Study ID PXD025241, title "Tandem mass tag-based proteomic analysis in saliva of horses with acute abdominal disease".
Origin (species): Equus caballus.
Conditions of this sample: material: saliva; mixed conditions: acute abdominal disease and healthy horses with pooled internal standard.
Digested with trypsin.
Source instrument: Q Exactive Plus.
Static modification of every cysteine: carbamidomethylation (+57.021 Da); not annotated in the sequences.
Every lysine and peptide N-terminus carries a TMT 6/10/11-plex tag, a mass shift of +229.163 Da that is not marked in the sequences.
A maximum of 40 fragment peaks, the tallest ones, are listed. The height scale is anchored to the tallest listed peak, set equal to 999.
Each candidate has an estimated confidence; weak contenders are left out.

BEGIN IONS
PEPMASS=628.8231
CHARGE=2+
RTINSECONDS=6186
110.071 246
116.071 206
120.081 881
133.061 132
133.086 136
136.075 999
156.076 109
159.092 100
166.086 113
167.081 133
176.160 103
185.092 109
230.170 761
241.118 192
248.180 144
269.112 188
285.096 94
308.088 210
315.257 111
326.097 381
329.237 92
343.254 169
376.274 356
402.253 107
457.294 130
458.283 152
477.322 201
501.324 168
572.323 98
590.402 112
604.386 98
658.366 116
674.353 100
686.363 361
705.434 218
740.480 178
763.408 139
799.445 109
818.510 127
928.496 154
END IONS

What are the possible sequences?
IDNNLEYF (confidence 99%)

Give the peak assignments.
- 136.08: Imm-Y
- 120.08: Imm-F
- 230.17: intact tag
- 686.36: b4
- 343.25: b1
- 928.50: b6
- 458.28: b2
- 166.09: y1
- 315.26: a1
- 799.45: b5
- 572.32: b3

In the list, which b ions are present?
b1, b2, b3, b4, b5 and b6.